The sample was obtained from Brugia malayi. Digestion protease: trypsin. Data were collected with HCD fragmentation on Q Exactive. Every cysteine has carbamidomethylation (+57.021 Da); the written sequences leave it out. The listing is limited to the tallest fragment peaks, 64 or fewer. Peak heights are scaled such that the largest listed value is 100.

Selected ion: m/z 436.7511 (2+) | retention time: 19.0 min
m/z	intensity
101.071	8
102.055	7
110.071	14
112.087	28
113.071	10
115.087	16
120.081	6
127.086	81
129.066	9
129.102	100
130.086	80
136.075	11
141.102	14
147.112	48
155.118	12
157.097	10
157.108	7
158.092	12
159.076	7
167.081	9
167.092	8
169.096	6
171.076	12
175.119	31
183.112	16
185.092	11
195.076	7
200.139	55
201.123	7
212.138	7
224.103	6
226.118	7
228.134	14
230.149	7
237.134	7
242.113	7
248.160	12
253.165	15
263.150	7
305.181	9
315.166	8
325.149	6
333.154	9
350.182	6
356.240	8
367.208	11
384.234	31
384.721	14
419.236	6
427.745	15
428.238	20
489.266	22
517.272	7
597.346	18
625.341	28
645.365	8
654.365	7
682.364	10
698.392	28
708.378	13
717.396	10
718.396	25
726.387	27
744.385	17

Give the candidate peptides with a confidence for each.
NLRPSGTK 99%

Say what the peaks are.
147.112 y1; 248.160 y2; 305.181 y3; 489.266 y5; 645.365 y6; 228.134 b2; 384.234 b3; 625.341 b6; 726.387 b7; 129.102 y1-H2O; 130.086 y1-NH3; 230.149 y2-H2O; 367.208 b3-NH3; 708.378 b7-H2O; 200.139 a2; 356.240 a3; 597.346 a6; 698.392 a7; 427.745 precursor-H2O^2+; 428.238 precursor-NH3^2+; 224.103 int. PSG-H2O; 242.113 int. PSG; 112.087 R-NH3 immonium